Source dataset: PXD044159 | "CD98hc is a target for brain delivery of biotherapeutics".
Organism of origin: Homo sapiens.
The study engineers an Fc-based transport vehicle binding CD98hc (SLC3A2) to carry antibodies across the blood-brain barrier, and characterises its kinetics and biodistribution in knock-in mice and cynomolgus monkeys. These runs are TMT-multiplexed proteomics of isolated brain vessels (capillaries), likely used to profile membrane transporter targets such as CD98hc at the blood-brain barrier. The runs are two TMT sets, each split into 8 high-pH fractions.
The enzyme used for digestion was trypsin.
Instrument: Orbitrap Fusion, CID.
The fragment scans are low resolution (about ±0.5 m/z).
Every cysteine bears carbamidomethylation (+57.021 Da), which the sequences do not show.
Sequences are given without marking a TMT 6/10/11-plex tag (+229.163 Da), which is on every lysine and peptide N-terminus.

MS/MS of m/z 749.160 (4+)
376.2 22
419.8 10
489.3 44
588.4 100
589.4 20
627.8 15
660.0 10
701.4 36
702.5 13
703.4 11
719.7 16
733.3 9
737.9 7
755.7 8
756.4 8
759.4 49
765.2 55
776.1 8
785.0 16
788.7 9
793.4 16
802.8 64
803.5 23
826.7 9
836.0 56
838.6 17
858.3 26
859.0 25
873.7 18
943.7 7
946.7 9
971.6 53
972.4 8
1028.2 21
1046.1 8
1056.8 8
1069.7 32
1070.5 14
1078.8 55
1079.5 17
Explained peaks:
376.2: y1 +K
489.3: y2 +I
588.4: y3 +V
701.4: y4 +I
419.8: y5++ +H
660.0: b8++
785.0: b10++ +SY
858.3: b11++ +F
971.6: b13++ +PE
1028.2: b14++ +I
1078.8: b15++ +T
765.2: b16+++ +H
802.8: b17+++ +I
836.0: b18+++ +V
873.7: b19+++ +I
776.1: b10-H2O++
1069.7: b15-H2O++
838.6: y5 or y12++
589.4: y3 isotope
702.5: y4 isotope
Candidate sequences:
1. IREEWNNFSYFPEITHIVIK 99%
Mods: only the fixed ones | Chemical formula: C136[13C]8H215N31[15N]2O36 | Calculated mass: 2992.6217 Da